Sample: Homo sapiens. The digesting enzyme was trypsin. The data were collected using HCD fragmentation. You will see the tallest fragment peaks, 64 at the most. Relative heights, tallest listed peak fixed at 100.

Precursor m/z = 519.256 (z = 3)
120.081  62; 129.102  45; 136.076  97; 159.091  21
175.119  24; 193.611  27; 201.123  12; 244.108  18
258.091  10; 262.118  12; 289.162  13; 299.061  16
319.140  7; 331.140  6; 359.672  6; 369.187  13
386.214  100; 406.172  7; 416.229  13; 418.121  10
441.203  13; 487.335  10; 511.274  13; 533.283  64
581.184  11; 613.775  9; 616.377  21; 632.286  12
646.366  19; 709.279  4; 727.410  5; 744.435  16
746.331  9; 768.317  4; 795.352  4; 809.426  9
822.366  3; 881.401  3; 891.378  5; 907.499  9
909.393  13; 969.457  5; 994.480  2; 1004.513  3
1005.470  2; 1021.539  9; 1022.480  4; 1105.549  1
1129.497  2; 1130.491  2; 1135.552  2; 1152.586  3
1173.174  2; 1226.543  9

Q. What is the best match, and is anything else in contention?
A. (-17.03)-QLYM(+15.99)NYQEALKR
Posterior probability: 0.95

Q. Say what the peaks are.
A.
| m/z | ion |
|---|---|
| 136.08 | imm. Y |
| 175.12 | y1+ |
| 406.17 | NYQ internal |
| 487.34 | y4+ |
| 511.27 | y8++ |
| 616.38 | y5+ |
| 727.41 | y6-NH3+ |
| 744.44 | y6+ |
| 907.50 | y7+ |
| 1004.51 | y8-NH3+ |
| 1021.54 | y8+ |
Another precursor seems to contribute: LSKPC(+57.02)C(+57.02)YIFPGGR/3 at m/z 518.92, with b2+ 201.12, y3+ 289.16, y4+ 386.21, y5+ 533.28, y6+ 646.37, b6+ 746.33, y7+ 809.43, b7+ 909.39, y8+ 969.46, b8+ 1022.48, y9+ 1129.50, y10+ 1226.54